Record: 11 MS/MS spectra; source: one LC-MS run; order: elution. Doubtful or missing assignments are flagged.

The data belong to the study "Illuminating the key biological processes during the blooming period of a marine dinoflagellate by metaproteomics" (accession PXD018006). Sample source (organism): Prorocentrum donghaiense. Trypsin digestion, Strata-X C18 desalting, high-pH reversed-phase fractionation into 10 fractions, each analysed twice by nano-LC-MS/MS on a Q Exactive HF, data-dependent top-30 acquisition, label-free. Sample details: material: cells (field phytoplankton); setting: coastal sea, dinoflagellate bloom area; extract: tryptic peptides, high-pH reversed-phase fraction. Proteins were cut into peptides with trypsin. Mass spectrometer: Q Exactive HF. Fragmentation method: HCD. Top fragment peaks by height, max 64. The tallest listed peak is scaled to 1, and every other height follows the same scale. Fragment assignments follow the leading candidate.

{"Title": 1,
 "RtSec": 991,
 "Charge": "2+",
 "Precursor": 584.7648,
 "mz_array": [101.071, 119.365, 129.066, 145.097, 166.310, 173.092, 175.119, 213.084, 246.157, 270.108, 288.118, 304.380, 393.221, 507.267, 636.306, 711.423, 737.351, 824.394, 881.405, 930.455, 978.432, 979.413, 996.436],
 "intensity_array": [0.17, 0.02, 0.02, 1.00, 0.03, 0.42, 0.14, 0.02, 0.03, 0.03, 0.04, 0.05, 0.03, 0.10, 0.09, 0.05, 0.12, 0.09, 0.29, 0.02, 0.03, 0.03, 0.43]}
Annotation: 145.10 -> a2, 173.09 -> b2, 175.12 -> y1, 246.16 -> y2, 270.11 -> b3-H2O, 288.12 -> b3, 393.22 -> y3, 507.27 -> y4, 636.31 -> y5, 737.35 -> y6, 824.39 -> y7, 881.41 -> y8, 978.43 -> y9-H2O, 979.41 -> y9-NH3, 996.44 -> y9
Call: TADGSTENFAR, confident
Theoretical neutral mass: 1167.5156 Da; Precursor error: -0.5 ppm; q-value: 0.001; Neutral mass: 1167.515 Da

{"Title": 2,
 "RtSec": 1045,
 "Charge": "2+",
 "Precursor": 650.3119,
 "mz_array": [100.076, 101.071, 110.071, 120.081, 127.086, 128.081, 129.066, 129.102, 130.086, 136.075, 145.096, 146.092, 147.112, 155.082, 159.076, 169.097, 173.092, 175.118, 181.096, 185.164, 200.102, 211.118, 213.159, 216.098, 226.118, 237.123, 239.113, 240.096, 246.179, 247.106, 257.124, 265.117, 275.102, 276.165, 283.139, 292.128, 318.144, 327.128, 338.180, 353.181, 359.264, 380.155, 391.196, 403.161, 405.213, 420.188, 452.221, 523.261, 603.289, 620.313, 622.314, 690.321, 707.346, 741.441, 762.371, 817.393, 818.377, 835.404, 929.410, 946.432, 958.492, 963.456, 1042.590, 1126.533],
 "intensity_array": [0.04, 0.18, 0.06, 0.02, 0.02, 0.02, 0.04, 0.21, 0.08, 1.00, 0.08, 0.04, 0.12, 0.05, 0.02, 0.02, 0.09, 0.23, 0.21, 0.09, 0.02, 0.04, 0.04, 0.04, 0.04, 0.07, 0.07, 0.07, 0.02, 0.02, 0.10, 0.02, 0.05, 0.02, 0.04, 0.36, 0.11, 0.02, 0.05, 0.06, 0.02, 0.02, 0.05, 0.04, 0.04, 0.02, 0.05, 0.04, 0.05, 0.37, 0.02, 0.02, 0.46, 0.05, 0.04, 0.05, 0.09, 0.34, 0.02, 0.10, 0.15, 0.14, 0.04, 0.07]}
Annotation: 101.07 -> imm. Q, 136.08 -> imm. Y, 145.10 -> a2, 155.08 -> b2-H2O, 169.10 -> PA internal, 173.09 -> b2, 175.12 -> y1, 216.10 -> QS internal, 237.12 -> TY-CO internal, 247.11 -> TY-H2O internal, 257.12 -> QQ internal, 265.12 -> TY internal, 283.14 -> PAN internal, 292.13 -> YQ internal, 318.14 -> b3-H2O, 338.18 -> y2, 420.19 -> YQQ internal, 452.22 -> y3, 523.26 -> y4, 603.29 -> y5-NH3, 620.31 -> y5, 690.32 -> y6-NH3, 707.35 -> y6, 817.39 -> y7-H2O, 818.38 -> y7-NH3, 835.40 -> y7, 946.43 -> y8-NH3, 963.46 -> y8, 1126.53 -> y9
Call: ATYQQSPANYR as its M+1 isotope, confident
Theoretical neutral mass: 1297.6051 Da; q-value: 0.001; Neutral mass: 1298.609 Da (M+1 peak)

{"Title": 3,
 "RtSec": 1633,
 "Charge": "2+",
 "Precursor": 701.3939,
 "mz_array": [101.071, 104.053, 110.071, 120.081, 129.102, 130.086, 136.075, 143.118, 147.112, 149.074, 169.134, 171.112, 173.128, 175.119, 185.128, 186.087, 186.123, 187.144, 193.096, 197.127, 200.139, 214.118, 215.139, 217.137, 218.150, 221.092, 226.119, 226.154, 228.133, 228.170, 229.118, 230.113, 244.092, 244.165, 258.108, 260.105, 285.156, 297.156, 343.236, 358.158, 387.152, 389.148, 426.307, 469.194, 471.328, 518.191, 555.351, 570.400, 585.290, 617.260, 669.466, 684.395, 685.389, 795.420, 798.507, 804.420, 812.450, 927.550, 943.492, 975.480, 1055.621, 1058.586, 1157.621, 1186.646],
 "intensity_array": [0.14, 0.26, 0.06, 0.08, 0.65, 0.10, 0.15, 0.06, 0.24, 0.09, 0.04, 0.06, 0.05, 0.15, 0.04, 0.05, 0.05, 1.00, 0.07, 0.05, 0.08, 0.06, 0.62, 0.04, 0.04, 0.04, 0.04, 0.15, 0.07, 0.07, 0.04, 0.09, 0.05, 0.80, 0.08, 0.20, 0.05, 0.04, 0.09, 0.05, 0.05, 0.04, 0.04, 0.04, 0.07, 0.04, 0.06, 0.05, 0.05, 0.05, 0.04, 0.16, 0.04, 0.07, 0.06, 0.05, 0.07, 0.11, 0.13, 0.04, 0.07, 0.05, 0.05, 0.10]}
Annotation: 101.07 -> imm. Q, 104.05 -> imm. M, 129.10 -> y1-H2O, 130.09 -> y1-NH3, 147.11 -> y1, 187.14 -> a2, 197.13 -> b2-H2O, 215.14 -> b2, 226.15 -> y2-H2O, 228.17 -> VK internal, 229.12 -> EV internal, 230.11 -> QE-CO internal, 244.17 -> y2, 258.11 -> QE internal, 260.11 -> MQ internal, 343.24 -> y3, 358.16 -> EEV internal, 387.15 -> QEE internal, 389.15 -> MQE internal, 426.31 -> VVKV internal, 471.33 -> y4, 518.19 -> MQEE internal, 570.40 -> y5, 669.47 -> y6, 798.51 -> y7, 927.55 -> y8, 1157.62 -> b10, 1186.65 -> y10
Call: TLMQEEVVKVPK as its M+1 isotope, confident
Theoretical neutral mass: 1399.7745 Da; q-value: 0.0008; Neutral mass: 1400.773 Da (M+1 peak)

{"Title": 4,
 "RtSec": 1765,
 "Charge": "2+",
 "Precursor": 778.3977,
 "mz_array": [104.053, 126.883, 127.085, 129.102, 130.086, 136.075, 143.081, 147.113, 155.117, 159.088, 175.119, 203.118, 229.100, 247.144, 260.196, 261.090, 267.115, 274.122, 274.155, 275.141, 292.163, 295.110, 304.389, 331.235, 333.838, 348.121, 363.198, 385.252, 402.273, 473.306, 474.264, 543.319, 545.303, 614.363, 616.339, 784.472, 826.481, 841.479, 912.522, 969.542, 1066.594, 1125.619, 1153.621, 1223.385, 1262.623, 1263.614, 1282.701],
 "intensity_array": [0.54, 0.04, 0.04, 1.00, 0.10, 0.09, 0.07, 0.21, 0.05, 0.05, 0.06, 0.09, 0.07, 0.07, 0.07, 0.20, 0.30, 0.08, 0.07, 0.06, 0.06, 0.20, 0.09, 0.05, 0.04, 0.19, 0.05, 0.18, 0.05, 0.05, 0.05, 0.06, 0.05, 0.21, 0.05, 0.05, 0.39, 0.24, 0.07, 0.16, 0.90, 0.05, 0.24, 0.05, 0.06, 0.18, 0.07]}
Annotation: 104.05 -> imm. M, 129.10 -> y1-H2O, 130.09 -> y1-NH3, 136.08 -> imm. Y, 147.11 -> y1, 260.20 -> y2, 274.16 -> b2-H2O, 275.14 -> b2-NH3, 292.16 -> b2, 331.24 -> y3, 363.20 -> b3, 385.25 -> y4-NH3, 402.27 -> y4, 473.31 -> y5, 841.48 -> y9-H2O, 1263.61 -> y13
Call: KYASMDSAQ(+0.98)VAAALK as its M+1 isotope, probable
Theoretical neutral mass: 1553.7759 Da; Neutral mass: 1554.781 Da (M+1 peak)

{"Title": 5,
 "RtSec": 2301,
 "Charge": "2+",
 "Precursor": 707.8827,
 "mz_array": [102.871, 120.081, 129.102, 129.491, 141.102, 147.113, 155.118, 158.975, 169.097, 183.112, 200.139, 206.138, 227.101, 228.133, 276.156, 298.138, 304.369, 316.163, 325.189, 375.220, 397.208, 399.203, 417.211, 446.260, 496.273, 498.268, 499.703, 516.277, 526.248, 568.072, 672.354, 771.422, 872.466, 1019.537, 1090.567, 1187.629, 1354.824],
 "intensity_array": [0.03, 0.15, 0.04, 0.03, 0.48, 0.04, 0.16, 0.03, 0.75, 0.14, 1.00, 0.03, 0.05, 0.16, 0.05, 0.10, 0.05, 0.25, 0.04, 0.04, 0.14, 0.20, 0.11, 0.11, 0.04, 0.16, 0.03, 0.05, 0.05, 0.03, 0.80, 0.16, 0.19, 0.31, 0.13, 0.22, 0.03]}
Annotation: no assignments
Call: unknown
Neutral mass: 1413.751 Da

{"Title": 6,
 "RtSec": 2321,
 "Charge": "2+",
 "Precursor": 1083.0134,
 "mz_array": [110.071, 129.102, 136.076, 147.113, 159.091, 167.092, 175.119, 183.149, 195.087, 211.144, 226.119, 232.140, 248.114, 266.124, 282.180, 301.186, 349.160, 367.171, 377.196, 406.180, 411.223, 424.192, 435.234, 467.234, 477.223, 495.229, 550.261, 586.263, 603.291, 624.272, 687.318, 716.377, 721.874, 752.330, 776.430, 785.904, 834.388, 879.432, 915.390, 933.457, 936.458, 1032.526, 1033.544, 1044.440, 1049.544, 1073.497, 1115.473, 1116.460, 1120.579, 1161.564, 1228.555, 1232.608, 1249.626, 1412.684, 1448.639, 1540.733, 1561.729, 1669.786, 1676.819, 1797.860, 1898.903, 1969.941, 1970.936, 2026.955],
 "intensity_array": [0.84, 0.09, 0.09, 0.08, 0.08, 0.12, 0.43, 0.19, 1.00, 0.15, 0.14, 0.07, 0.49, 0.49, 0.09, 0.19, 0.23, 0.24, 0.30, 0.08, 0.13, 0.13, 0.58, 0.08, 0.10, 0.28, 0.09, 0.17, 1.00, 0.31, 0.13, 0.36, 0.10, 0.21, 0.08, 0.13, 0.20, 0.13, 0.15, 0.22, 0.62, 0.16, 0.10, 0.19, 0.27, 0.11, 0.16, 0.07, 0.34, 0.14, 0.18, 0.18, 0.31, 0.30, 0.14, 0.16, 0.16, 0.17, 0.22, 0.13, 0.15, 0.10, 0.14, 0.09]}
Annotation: 110.07 -> imm. H, 136.08 -> imm. Y, 167.09 -> a2, 175.12 -> y1, 183.15 -> LP-CO internal, 195.09 -> b2, 211.14 -> LP internal, 248.11 -> b3-H2O, 266.12 -> b3, 349.16 -> b4-H2O, 367.17 -> b4, 377.20 -> y3, 406.18 -> b5-H2O, 411.22 -> LPEA internal, 424.19 -> b5, 467.23 -> a6, 477.22 -> b6-H2O, 495.23 -> b6, 586.26 -> y5-NH3, 603.29 -> y5, 624.27 -> b7, 716.38 -> y6, 752.33 -> b8, 879.43 -> y7, 915.39 -> b9, 936.46 -> y8, 1032.53 -> y9-NH3, 1044.44 -> b10, 1049.54 -> y9, 1073.50 -> precursor-H2O 2+, 1115.47 -> b11, 1120.58 -> y10, 1228.56 -> b12, 1249.63 -> y11, 1412.68 -> y12, 1448.64 -> b14, 1540.73 -> y13, 1561.73 -> b15, 1669.79 -> y14, 1797.86 -> y16, 1898.90 -> y17, 1969.94 -> y18, 1970.94 -> y18 iso1, 2026.96 -> y19
Call: HGATGAEQYEALGYLPEAMR as its M+1 isotope, confident
Theoretical neutral mass: 2163.0055 Da; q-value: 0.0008; Neutral mass: 2164.012 Da (M+1 peak)

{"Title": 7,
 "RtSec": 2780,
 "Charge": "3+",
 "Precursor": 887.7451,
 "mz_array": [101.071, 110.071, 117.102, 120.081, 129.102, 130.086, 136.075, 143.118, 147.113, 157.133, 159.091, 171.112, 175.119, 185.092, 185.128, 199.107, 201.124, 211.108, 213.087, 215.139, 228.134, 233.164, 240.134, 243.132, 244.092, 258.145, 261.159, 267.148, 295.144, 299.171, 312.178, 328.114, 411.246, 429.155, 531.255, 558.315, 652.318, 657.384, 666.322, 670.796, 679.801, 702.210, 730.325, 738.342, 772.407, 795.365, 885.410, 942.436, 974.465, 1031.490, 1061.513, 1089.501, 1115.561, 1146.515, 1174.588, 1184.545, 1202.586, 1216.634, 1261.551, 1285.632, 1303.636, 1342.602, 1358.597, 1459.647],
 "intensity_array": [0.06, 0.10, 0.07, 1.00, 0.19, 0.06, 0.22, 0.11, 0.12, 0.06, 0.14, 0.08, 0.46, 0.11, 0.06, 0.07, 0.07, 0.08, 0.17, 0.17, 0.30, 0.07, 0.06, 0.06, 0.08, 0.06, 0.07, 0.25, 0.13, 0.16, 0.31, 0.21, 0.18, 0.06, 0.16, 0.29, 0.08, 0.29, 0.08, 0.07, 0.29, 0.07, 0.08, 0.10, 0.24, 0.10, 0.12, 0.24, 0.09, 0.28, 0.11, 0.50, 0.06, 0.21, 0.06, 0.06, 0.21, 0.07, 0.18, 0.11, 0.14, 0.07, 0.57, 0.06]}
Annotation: 110.07 -> imm. H, 120.08 -> imm. F, 171.11 -> TP-CO internal, 175.12 -> y1, 185.09 -> PD-CO internal, 199.11 -> TP internal, 213.09 -> PD internal, 215.14 -> IT internal, 233.16 -> FI-CO internal, 258.15 -> D(+14.02)K internal, 261.16 -> FI internal, 267.15 -> a2, 295.14 -> b2, 312.18 -> y2, 328.11 -> PDD internal, 411.25 -> y3, 558.32 -> y4, 652.32 -> b11 2+, 657.38 -> y5, 670.80 -> y12-H2O 2+, 679.80 -> y12 2+, 730.33 -> y13 2+, 738.34 -> b6, 772.41 -> y6, 885.41 -> b7, 942.44 -> b8, 974.47 -> y8, 1031.49 -> y9, 1061.51 -> a9, 1089.50 -> b9, 1146.52 -> y10, 1174.59 -> a10, 1202.59 -> b10, 1261.55 -> y11, 1285.63 -> b11-H2O, 1303.64 -> b11, 1358.60 -> y12, 1459.65 -> y13
Call: FFED(+14.02)KGFGFITPDDGSDDVFVHR, unlikely; FFE(+14.02)DKGFGFITPDDGSDDVFVHR, unlikely; FFEDK(+14.02)GFGFITPDDGSDDVFVHR, unlikely
Same sequence; the site is what is uncertain.
Neutral mass: 2660.213 Da

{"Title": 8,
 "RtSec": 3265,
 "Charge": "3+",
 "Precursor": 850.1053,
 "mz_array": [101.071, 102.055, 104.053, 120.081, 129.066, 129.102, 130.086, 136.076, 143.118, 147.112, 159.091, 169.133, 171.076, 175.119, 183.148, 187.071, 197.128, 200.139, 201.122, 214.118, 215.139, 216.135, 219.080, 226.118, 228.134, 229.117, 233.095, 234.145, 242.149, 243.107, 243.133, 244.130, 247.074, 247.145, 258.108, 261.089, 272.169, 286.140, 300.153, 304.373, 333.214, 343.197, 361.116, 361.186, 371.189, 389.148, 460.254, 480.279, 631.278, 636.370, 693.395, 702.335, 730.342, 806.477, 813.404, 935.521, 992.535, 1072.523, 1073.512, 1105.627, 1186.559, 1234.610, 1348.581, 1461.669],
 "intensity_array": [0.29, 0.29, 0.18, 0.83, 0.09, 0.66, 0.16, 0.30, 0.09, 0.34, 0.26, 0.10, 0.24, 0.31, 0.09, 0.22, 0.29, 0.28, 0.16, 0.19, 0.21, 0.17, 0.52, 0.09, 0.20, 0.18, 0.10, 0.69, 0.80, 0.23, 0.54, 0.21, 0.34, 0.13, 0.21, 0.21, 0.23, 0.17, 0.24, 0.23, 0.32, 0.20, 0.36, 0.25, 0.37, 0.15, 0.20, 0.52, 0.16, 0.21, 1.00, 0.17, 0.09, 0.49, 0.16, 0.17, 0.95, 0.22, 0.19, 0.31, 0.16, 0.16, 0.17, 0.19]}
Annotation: 101.07 -> a2, 102.06 -> imm. E, 104.05 -> imm. M, 120.08 -> imm. F, 129.07 -> b2, 129.10 -> y1-H2O, 130.09 -> y1-NH3, 147.11 -> y1, 187.07 -> GE internal, 201.12 -> EV-CO internal, 214.12 -> VN internal, 215.14 -> IE-CO internal, 216.14 -> y2-H2O, 228.13 -> IGG internal, 229.12 -> EV internal, 233.10 -> EM-CO internal, 234.15 -> y2, 242.15 -> b3, 243.11 -> NQ internal, 243.13 -> IE internal, 244.13 -> N(+0.98)K internal, 247.15 -> VF internal, 258.11 -> QE internal, 261.09 -> EM internal, 300.15 -> ELG internal, 333.21 -> y3, 343.20 -> a4, 361.19 -> GGVF internal, 371.19 -> b4, 480.28 -> y4, 631.28 -> b6, 636.37 -> y6, 693.40 -> y7, 730.34 -> b7, 806.48 -> y8, 935.52 -> y9, 992.54 -> y10, 1072.52 -> b10, 1105.63 -> y11, 1186.56 -> b11
Call: GAIEMEVN(+0.98)KVNQELGEIGGVFVSK, possible; GAIEMEVNKVN(+0.98)QELGEIGGVFVSK, unlikely
Neutral mass: 2547.294 Da

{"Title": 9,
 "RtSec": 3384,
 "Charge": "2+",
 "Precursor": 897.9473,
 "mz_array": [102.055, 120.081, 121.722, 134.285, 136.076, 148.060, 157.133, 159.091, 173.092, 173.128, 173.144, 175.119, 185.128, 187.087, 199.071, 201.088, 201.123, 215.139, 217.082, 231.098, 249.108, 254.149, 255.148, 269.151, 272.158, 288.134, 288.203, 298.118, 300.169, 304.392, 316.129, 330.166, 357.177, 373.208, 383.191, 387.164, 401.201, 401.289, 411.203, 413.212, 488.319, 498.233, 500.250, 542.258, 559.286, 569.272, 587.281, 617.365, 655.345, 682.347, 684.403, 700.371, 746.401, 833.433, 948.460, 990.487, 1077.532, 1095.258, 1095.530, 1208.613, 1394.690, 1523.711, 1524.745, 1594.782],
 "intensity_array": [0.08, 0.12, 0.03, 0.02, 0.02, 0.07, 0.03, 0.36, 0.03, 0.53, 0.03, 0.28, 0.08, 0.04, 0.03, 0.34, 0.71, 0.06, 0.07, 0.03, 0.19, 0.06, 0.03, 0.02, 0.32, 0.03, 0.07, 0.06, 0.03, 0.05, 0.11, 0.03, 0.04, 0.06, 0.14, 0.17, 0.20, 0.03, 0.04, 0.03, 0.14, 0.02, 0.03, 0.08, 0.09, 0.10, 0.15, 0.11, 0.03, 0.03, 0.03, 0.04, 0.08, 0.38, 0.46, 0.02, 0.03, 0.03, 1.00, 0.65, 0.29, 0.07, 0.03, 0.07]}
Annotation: no assignments
Call: no confident match
Neutral mass: 1793.880 Da

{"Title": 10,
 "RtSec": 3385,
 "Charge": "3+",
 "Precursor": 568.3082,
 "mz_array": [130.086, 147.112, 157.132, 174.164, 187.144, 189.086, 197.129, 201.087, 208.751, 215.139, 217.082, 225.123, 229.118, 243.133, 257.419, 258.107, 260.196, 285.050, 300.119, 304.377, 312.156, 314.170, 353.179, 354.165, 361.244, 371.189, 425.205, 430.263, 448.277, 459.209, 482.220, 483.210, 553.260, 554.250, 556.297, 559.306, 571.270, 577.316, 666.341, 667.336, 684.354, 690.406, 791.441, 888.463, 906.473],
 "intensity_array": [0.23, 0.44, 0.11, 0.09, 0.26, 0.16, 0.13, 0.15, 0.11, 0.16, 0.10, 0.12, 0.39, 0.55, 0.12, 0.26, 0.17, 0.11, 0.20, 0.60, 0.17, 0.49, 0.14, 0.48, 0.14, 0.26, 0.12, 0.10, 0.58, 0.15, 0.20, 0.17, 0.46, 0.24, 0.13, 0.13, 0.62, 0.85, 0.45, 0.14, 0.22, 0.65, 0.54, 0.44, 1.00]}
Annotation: 130.09 -> y1-NH3, 147.11 -> y1, 187.14 -> TL-CO internal, 189.09 -> ST internal, 197.13 -> TL-H2O internal, 201.09 -> AQ(+0.98) internal, 215.14 -> TL internal, 217.08 -> DT internal, 225.12 -> EL-H2O internal, 229.12 -> ID internal, 243.13 -> EL internal, 258.11 -> b2, 260.20 -> y2, 314.17 -> LAQ(+0.98) internal, 353.18 -> b3-H2O, 354.17 -> b3-NH3, 361.24 -> y3, 371.19 -> b3, 430.26 -> y4-H2O, 448.28 -> y4, 459.21 -> Q(+0.98)IDT internal, 559.31 -> y5-H2O, 577.32 -> y5, 666.34 -> b6-H2O, 684.35 -> b6, 690.41 -> y6, 791.44 -> y7, 888.46 -> y8-H2O, 906.47 -> y8
Call: QELLAQ(+0.98)IDTLESTIK, probable
Theoretical neutral mass: 1701.9036 Da; Precursor error: -0.5 ppm; Neutral mass: 1701.903 Da

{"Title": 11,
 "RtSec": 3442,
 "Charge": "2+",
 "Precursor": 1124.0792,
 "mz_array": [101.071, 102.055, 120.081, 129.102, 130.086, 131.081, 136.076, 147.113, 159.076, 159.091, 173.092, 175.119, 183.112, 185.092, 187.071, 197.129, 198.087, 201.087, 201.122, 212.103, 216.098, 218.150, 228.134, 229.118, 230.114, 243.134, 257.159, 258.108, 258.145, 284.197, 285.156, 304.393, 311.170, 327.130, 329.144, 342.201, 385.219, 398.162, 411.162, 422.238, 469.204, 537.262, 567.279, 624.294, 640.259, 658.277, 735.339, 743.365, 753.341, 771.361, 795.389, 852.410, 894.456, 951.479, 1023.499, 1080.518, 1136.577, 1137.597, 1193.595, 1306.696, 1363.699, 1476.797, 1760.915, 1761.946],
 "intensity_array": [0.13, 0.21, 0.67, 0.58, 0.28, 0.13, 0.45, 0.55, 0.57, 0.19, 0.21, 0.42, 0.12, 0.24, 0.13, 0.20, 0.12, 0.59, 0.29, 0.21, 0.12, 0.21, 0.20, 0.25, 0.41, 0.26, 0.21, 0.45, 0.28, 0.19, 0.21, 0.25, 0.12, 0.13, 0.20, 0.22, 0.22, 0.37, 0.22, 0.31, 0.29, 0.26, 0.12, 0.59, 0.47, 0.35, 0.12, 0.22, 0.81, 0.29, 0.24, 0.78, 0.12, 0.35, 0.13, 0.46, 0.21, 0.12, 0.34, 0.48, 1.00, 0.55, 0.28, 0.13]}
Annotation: 101.07 -> imm. Q, 102.06 -> imm. E, 120.08 -> imm. F, 129.10 -> y1-H2O, 130.09 -> y1-NH3, 131.08 -> a2, 147.11 -> y1, 159.08 -> b2, 173.09 -> AE-CO internal, 187.07 -> EG internal, 201.09 -> AE internal, 201.12 -> EV-CO internal, 212.10 -> b3-H2O, 228.13 -> GGI internal, 229.12 -> EV internal, 230.11 -> b3, 243.13 -> LE internal, 257.16 -> y2-H2O, 258.11 -> AEG internal, 258.15 -> y2-NH3, 284.20 -> GII internal, 285.16 -> GGGI internal, 329.14 -> AAEG internal, 342.20 -> LEV internal, 398.16 -> b5-H2O, 422.24 -> y3, 469.20 -> b6-H2O, 537.26 -> y4, 624.29 -> y5, 640.26 -> b9-H2O, 658.28 -> b9, 735.34 -> y6-H2O, 743.37 -> a10, 753.34 -> y6, 771.36 -> b10, 852.41 -> y7, 951.48 -> y8, 1080.52 -> y9, 1193.60 -> y10, 1306.70 -> y11, 1363.70 -> y12, 1476.80 -> y13, 1760.92 -> y17
Call: SAAEGAGGGIIGLLEVVESDFQK, confident
Theoretical neutral mass: 2246.1430 Da; Precursor error: +0.4 ppm; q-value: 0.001; Neutral mass: 2246.144 Da